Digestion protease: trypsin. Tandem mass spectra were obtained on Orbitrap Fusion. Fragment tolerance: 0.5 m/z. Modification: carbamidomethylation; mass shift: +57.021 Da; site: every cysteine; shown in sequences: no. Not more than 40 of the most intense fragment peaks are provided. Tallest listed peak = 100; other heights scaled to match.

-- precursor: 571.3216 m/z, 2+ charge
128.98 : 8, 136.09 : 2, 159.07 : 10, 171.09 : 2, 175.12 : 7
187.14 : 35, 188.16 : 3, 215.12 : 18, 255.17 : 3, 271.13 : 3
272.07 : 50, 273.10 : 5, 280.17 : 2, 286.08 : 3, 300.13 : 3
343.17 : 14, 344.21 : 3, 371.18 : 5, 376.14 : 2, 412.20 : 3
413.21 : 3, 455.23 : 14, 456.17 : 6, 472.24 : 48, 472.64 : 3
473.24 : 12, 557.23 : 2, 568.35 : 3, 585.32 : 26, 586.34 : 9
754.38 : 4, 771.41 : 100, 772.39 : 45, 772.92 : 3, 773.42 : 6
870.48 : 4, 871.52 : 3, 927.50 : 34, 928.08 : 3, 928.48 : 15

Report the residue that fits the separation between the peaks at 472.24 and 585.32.
Between the peaks lies a gap of 113.08, matching leucine or isoleucine (L/I), for which the residue mass is 113.08.

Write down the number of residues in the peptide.
10 residues long.

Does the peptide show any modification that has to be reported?
No.

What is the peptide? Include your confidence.
1. DVGVWLPSLR | 99%

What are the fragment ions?
ion	m/z
y6	771.41
b3	272.07
y4	472.24
y6 13C	772.39
a2	187.14
y8	927.50
y5	585.32
b2	215.12
y4-NH3	455.23
a4	343.17
W immonium	159.07
y5 13C	586.34
y1	175.12
y4-NH3 13C	456.17
b4	371.18
y7	870.48
y6-NH3	754.38
y2-NH3	271.13
y5-NH3	568.35
y7 13C	871.52
b5	557.23

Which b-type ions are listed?
b2, b3, b4 and b5.

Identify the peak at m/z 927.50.
You are looking at y8 at m/z 927.50, which corresponds to the last 8 residues (GVWLPSLR), charge 1+.

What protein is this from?
Beta-ketoacyl synthase (Tery_3819, Q10Y11), residues 839 to 848; it is shared, with other genes numbering 2.